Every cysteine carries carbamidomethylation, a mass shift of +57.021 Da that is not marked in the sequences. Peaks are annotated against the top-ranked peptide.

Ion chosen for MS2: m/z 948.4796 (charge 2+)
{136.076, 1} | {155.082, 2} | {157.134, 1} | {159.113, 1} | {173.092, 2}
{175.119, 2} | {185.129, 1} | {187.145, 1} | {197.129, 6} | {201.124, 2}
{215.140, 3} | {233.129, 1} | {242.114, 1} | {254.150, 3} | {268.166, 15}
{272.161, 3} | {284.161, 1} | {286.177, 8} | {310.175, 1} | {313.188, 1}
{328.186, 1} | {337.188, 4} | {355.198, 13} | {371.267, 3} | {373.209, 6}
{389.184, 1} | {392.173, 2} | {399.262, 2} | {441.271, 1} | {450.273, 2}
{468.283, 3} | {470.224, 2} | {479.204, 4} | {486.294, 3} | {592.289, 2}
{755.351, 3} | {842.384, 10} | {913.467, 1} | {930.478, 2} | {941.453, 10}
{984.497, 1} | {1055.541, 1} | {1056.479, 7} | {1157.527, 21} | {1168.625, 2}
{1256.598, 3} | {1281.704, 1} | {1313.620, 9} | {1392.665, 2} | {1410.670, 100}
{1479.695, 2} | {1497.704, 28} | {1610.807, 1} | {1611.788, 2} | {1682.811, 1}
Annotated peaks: y1 +R 175.119, y3 +GC 392.173, y4 +S 479.204, y5 +L 592.289, y6 +Y 755.351, y7 +S 842.384, y8 +V 941.453, y9 +D 1056.479, y10 +T 1157.527, y11 +V 1256.598, y12 +G 1313.620, y13 +P 1410.670, y14 +S 1497.704, b2 +IT 215.140, b3 +A 286.177, b4 +L 399.262, b5 +S 486.294, y13-H2O 1392.665, y14-H2O 1479.695, b2-H2O 197.129, b3-H2O 268.166, b5-H2O 468.283, a2 187.145, a4 371.267, internal PG 155.082, internal AL-CO 157.134, internal TA 173.092, internal AL 185.129, internal LS 201.124, internal SPG 242.114, internal PGV 254.150, internal ALS 272.161, internal LSPG 355.198, internal TALS 373.209, internal PGVTD 470.224, immonium Y 136.076
Putative peptide: ITALSPGVTDVSYLSGCR
Posterior probability: 0.99
Mods: only the fixed ones | Calculated mass: 1894.9459 Da | Mass error: -0.6 ppm | Intensity explained: 91% | Backbone bonds with an ion: 15 of 17 | From protein: ATP-grasp domain-containing protein (HWQ14_13495, A0A7H8UFI1) | Protein positions: 68-85 | Taxon: Enterobacter cloacae | Measured neutral mass: 1894.945 Da

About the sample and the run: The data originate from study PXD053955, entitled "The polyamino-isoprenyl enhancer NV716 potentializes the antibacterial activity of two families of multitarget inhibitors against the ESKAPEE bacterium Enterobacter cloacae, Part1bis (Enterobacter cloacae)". The sample was taken from Enterobacter cloacae. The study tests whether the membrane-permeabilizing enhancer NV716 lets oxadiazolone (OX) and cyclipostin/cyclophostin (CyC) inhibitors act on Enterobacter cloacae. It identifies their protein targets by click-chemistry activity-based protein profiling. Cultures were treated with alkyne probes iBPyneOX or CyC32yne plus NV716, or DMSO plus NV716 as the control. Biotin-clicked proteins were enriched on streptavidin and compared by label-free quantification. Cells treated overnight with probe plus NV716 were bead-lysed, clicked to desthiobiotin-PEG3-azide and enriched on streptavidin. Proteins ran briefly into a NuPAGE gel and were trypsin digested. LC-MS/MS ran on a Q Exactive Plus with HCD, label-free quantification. Sample details: strain: ATCC 23355; material: cell lysate; extract: streptavidin enrichment of click-labelled proteins. The enzyme used for digestion was trypsin. Data were collected on Q Exactive Plus. The software merged each recognised isotope cluster into one peak at charge 1.